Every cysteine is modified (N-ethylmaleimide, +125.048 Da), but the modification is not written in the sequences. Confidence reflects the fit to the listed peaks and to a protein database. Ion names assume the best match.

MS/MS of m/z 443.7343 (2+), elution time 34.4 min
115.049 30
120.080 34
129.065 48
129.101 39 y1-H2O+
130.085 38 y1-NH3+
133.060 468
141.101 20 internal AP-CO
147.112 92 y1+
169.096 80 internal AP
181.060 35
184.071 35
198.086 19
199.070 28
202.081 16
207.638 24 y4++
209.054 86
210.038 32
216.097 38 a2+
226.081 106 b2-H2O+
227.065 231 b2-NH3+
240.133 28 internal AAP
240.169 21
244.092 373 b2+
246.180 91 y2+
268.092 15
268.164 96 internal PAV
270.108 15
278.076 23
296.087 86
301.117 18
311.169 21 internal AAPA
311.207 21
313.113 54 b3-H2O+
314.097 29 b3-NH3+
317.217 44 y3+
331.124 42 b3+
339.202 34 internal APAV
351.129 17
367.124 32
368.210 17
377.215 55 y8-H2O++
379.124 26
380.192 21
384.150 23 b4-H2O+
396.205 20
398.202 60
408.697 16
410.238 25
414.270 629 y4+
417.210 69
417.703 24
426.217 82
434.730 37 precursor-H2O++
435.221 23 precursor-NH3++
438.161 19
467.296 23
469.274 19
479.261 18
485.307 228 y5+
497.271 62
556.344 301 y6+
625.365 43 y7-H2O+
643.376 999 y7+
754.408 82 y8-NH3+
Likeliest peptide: DQSAAPAVK (99%)
Mods: none
Molecular formula: C37H63N11O14
Precursor error: -1.7 ppm
Share of listed intensity explained: 71%
Bonds covered: 7 of 8
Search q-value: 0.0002
From protein: 40S ribosomal protein s20 (FGENESH: predicted gene_11.321, A0A061B3U3)
Position in protein: 13-21
Stretches of unproven order: D1-Q2

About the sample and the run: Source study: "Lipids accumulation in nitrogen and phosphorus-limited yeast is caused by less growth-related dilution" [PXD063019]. Organisms in this study: Yarrowia lipolytica and Rhodotorula toruloides. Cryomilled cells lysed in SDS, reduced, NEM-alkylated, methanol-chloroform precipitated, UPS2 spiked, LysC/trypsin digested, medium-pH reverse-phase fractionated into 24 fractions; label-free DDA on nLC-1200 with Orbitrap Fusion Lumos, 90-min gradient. Recorded for this sample: strain: IFO0880; material: cells; method: label-free data-dependent acquisition, Orbitrap Fusion Lumos. The proteins underwent trypsin digestion. Acquired with HCD fragmentation.